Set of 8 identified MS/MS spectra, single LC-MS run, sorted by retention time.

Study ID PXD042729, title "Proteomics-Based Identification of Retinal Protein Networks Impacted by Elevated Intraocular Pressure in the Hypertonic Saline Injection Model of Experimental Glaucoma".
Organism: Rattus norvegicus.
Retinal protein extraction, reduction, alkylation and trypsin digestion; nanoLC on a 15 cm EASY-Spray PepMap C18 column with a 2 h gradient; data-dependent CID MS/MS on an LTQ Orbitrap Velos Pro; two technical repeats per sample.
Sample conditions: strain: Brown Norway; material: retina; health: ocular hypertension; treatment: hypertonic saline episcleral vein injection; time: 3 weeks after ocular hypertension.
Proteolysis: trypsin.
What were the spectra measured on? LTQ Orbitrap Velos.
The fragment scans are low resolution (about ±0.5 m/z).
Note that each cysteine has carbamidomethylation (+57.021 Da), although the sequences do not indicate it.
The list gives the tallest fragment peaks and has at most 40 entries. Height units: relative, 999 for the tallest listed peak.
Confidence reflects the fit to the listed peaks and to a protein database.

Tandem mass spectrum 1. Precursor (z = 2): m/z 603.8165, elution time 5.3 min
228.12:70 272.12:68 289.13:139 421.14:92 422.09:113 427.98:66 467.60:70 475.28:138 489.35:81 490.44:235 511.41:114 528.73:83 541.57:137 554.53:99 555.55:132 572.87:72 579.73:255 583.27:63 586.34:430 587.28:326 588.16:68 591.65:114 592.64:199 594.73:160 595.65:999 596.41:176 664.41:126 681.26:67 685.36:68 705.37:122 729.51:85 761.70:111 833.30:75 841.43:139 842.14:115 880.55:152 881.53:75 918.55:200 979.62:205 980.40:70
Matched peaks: 289.13 (y2) | 475.28 (y4) | 880.55 (y7) | 979.62 (y8) | 490.44 (y8^2) | 554.53 (y9^2) | 228.12 (b2) | 918.55 (b8) | 272.12 (y2-NH3) | 586.34 (b5-H2O or y5-NH3) | 594.73 (parent-H2O^2) | 881.53 (y7 iso1)
Interpretation: VQVNYKGENR
Probability: 99%
Also possible: n/a
PTMs: none | Matched intensity: 32% | Bonds covered: 5 of 9

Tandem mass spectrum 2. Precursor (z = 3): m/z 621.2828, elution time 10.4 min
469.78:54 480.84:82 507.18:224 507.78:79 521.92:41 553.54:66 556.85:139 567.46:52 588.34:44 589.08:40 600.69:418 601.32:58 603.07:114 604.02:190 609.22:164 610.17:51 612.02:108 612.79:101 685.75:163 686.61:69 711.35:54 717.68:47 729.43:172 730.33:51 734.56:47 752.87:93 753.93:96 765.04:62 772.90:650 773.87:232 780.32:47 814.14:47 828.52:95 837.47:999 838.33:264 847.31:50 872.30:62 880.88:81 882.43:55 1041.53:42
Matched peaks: 507.18 (y8^2) | 556.85 (y9^2) | 685.75 (y11^2) | 729.43 (y12^2) | 772.90 (y13^2) | 837.47 (y14^2) | 880.88 (y15^2) | 780.32 (b14^2) | 828.52 (y14-H2O^2)
Interpretation: TSESSEEVPEEEPEKR
Probability: 90%
Also possible: n/a
PTMs: none | Matched intensity: 47% | Bonds covered: 8 of 15

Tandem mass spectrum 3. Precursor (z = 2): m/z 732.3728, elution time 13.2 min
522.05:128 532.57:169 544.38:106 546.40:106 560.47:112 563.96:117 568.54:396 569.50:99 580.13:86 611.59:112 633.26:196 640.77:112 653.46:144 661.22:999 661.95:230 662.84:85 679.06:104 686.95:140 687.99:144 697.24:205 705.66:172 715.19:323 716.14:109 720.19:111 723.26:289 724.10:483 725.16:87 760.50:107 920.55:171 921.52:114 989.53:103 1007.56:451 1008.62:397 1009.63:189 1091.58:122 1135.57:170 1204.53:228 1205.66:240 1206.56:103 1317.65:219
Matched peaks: 760.50 (y6) | 920.55 (y7) | 1007.56 (y8) | 1135.57 (y9) | 568.54 (y9^2) | 661.22 (y11^2) | 544.38 (b6) | 1091.58 (b10) | 546.40 (b10^2) | 1204.53 (b11) | 1317.65 (b12) | 989.53 (y8-H2O) | 723.26 (parent-H2O^2) | 921.52 (y7 iso1)
Interpretation: AAGEKSCNCLLLK
Probability: 99%
Also possible: n/a
PTMs: only the fixed ones | Matched intensity: 45% | Bonds covered: 8 of 12

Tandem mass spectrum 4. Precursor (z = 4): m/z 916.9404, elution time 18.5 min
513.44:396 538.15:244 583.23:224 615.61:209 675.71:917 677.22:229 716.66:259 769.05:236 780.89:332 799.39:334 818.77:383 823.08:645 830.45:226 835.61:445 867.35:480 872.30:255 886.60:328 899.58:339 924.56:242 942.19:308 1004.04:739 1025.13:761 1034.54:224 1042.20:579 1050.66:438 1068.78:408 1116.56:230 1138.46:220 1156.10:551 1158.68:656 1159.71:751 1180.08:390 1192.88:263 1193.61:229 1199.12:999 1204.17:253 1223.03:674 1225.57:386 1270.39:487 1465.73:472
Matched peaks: 583.23 (y5) | 675.71 (y13^2) | 818.77 (y16^2) | 1270.39 (b12) | 677.22 (b19^3) | 1050.66 (b20^2)
Interpretation: AKEVVENEQTAASELDEGKASQPGPTAESQSSPHR
Probability: 90%
Also possible: n/a
PTMs: none | Matched intensity: 16% | Bonds covered: 5 of 34

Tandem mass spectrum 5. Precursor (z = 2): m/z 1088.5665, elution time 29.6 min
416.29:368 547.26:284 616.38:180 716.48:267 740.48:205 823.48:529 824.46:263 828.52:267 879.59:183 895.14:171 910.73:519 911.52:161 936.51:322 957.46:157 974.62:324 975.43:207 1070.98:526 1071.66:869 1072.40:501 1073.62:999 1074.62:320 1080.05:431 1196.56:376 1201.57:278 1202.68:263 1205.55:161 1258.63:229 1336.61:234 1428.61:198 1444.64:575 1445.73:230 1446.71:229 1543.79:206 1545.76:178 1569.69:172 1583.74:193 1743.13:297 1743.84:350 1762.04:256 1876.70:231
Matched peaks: 416.29 (y4) | 547.26 (y5) | 823.48 (y7) | 936.51 (y8) | 1073.62 (y9) | 1201.57 (y10) | 1444.64 (y12) | 1543.79 (y13) | 910.73 (y15^2) | 616.38 (b5-NH3) | 828.52 (b7-H2O) | 957.46 (b8-H2O) | 1336.61 (b11-NH3) | 1080.05 (parent-H2O^2) | 824.46 (y7 iso1) | 1074.62 (y9 iso1) | 1202.68 (y10 iso1) | 1445.73 (y12 iso1)
Interpretation: QVEYLVNEKHIYLMPSGR
Probability: 99%
Also possible: n/a
PTMs: none | Matched intensity: 51% | Bonds covered: 9 of 17

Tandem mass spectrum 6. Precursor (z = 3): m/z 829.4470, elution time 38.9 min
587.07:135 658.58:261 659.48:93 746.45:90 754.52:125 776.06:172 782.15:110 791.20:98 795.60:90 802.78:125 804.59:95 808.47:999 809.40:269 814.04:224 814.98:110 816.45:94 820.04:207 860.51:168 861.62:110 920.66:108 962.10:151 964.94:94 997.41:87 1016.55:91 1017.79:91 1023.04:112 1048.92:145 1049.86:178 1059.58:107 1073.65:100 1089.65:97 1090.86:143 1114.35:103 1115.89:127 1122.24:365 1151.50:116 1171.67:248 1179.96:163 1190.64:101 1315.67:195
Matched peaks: 1089.65 (y9) | 1315.67 (y11) | 658.58 (y11^2) | 814.04 (y14^2) | 1151.50 (y20^2) | 1179.96 (y21^2) | 860.51 (b8) | 1171.67 (b11) | 1048.92 (b19^2) | 1122.24 (b20^2) | 861.62 (b8 iso1)
Interpretation: KGESVM(ox)VLPTLPEEEAKQLFPK
Probability: 90%
Also possible: n/a
PTMs: oxidation on M6 | Matched intensity: 32% | Bonds covered: 7 of 21

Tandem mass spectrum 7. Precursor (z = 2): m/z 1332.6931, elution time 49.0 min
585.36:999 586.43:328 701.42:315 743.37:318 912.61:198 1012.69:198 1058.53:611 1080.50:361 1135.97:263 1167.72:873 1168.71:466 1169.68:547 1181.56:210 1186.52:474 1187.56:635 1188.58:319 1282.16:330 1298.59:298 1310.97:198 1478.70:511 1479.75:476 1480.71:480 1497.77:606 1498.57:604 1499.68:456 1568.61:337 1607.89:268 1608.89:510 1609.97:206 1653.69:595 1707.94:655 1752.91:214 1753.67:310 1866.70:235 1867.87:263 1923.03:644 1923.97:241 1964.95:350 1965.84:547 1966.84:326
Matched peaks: 585.36 (y5) | 912.61 (y8) | 1167.72 (y11) | 1478.70 (y14) | 1607.89 (y15) | 743.37 (b6) | 1186.52 (b10) | 1497.77 (b13) | 1653.69 (b15) | 1752.91 (b16) | 1964.95 (b18) | 586.43 (y5 iso1) | 1168.71 (y11 iso1) | 1479.75 (y14 iso1) | 1498.57 (b13 iso1)
Interpretation: DYIDHVSQVEPVDGVVLVDPELVK
Probability: 90%
Also possible: n/a
PTMs: none | Matched intensity: 43% | Bonds covered: 8 of 23

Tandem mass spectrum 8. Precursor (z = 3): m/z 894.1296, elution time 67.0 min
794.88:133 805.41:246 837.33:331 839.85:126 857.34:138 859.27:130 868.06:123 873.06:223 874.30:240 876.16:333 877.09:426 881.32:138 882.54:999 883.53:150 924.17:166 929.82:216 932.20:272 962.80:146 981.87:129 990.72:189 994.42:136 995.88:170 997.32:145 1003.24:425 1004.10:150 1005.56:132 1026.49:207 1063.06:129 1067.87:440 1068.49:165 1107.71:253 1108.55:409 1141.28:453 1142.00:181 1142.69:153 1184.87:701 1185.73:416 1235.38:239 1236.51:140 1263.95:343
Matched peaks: 805.41 (y7) | 1003.24 (y19^2) | 1067.87 (y20^2) | 1141.28 (y21^2) | 1184.87 (y22^2) | 1235.38 (y23^2) | 1263.95 (y24^2) | 995.88 (b20^2) | 929.82 (y18^2 or b19-H2O^2)
Interpretation: GPGTSFEFALAIVEALSGKDMANQVK
Probability: 90%
Also possible: n/a
PTMs: none | Matched intensity: 32% | Bonds covered: 8 of 25